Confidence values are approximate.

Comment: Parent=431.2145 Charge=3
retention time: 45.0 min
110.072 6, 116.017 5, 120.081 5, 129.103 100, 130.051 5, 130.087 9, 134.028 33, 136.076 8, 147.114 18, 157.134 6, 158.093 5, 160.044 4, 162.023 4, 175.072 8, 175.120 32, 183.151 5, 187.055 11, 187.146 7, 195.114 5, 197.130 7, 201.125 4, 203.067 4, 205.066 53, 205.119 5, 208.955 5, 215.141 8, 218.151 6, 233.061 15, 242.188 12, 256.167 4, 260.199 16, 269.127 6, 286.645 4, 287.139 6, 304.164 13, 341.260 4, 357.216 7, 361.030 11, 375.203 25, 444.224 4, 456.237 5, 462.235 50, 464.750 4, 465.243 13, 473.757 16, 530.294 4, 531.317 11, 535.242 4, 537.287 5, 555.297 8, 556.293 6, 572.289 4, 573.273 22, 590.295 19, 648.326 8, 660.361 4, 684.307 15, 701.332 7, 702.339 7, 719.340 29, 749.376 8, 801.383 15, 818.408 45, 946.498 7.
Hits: {"C(cm)AIKVEQSAER": "confident, 99%"}
PTMs: carboxymethylation on C1
Calculated monoisotopic mass: 1290.6238 Da
Cleavages seen: 9 of 10
Observed mass: 1290.622 Da
Assignments:
134.028 a1
158.093 y1-NH3
175.120 y1
205.066 a2
233.061 b2
242.188 int. IK
286.645 y5-H2O^2
287.139 y2-NH3
304.164 y2
341.260 int. IKV
357.216 int. KVE
375.203 y3
444.224 y4-H2O
456.237 b4-H2O
462.235 y4
464.750 y8-H2O^2
465.243 y8-NH3^2
473.757 y8^2
530.294 y9^2
555.297 b5-H2O
556.293 b5-NH3
572.289 y5-H2O
573.273 y5-NH3
590.295 y5
701.332 y6-H2O
719.340 y6
801.383 y7-NH3
818.408 y7
946.498 y8

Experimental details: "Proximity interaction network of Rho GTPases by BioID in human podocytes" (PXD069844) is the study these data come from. In terms of species, the sample is from Homo sapiens. The sample: material: immortalized podocytes, streptavidin pulldown; treatment: BioID bait Cdc42; genotype: wild type. enzyme=trypsin. Instrument of acquisition: Orbitrap Fusion.